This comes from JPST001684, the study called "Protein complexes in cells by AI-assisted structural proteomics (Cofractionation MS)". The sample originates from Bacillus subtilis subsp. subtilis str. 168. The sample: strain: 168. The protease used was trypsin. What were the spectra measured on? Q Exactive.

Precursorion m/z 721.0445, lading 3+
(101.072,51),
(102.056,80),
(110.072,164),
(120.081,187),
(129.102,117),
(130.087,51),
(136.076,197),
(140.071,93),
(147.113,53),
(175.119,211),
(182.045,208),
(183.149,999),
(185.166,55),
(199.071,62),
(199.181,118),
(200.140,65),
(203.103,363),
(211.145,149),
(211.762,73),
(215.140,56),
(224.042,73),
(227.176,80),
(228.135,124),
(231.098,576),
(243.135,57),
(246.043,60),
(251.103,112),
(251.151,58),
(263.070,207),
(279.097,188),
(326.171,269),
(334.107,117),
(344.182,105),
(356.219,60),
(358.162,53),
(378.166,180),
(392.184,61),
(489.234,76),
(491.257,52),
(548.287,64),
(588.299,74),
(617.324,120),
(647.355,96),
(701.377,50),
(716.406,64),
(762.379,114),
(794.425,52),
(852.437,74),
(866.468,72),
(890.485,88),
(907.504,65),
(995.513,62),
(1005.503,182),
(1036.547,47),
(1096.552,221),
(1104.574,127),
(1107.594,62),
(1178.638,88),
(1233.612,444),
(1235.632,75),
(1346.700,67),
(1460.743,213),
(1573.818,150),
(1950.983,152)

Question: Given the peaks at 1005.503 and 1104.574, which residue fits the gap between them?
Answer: The spacing comes out at 99.071. That corresponds to valine (V), residue mass 99.068.

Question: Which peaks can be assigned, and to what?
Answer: y(1) at 175.12 | y(4) at 548.29 | y(5) at 647.36 | y(6) at 762.38 | y(7) at 890.49 | y(8) at 1005.50 | y(9) at 1104.57 | y(10) at 1233.61 | y(11) at 1346.70 | y(12) at 1460.74 | y(13) at 1573.82 | y(16) at 1950.98 | b(2) at 211.15 | b(3) at 326.17 | b(4) at 489.23 | b(5) at 588.30 | a(2) at 183.15 | IN-28 internal at 200.14 | IE-28 internal at 215.14 | IN internal at 228.14 | IE internal at 243.14 | DY-28 internal at 251.10 | DY internal at 279.10 | DYV internal at 378.17 | IDY internal at 392.18 | immonium E at 102.06 | immonium Y at 136.08

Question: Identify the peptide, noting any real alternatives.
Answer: {"PIDYVINIEVDKDVLMER": "99%"}